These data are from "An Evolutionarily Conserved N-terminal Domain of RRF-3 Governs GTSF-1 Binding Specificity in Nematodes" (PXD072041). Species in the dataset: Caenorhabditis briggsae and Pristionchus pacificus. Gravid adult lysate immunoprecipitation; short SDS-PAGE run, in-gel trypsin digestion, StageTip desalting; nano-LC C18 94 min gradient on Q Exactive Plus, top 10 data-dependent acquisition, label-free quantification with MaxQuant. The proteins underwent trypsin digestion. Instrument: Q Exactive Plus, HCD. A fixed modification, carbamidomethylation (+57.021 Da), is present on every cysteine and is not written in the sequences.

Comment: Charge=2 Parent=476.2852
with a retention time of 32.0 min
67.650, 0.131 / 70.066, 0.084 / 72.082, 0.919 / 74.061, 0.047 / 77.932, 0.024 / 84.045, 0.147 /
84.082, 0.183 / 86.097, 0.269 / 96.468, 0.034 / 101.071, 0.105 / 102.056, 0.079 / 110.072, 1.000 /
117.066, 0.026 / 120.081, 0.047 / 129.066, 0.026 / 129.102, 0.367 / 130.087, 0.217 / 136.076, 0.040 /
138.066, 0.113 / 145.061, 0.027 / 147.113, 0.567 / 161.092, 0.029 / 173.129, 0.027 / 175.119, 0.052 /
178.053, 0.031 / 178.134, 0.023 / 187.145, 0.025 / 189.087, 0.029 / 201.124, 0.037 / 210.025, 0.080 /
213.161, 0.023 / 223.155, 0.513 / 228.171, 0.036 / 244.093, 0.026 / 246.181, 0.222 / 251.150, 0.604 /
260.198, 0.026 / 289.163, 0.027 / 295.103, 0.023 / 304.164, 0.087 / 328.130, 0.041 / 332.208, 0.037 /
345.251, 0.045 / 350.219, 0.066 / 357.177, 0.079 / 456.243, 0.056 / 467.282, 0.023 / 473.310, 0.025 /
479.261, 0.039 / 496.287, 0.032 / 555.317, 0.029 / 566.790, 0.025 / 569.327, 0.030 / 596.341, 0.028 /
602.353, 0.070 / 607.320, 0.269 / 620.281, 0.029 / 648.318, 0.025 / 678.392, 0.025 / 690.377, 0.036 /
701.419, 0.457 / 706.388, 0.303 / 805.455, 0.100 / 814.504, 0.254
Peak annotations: 72.082 = immonium V, 84.045 = immonium E-H2O, 84.082 = immonium K-NH3, 86.097 = immonium L/I, 101.071 = immonium Q, 102.056 = immonium E, 110.072 = immonium H, 129.102 = y1-H2O, 130.087 = y1-NH3, 147.113 = y1, 213.161 = int LV, 223.155 = a2, 228.171 = y2-H2O, 246.181 = y2, 251.150 = b2, 304.164 = b5 2+, 332.208 = b3-H2O, 345.251 = y3, 350.219 = b3, 357.177 = int VEQ, 456.243 = int VEQV, 467.282 = precursor-H2O 2+, 473.310 = y4, 479.261 = b4, 602.353 = y5, 607.320 = b5, 678.392 = a6, 701.419 = y6, 706.388 = b6, 805.455 = b7, 814.504 = y7
Candidate sequences: {"HLVEQVVK": "99%"}
Modifications: none
Chemical formula: C43H74N12O12
Calculated mass: 950.5549 Da
Precursor mass error: +1.0 ppm
Intensity explained: 85%
Backbone bonds with an ion: 7 of 7
From protein: Ifa-1 (WBGene00093410, A0A2A6D1W1)
Residues: 1407-1414
Precursor neutral mass: 950.556 Da
Stretches of unproven order: none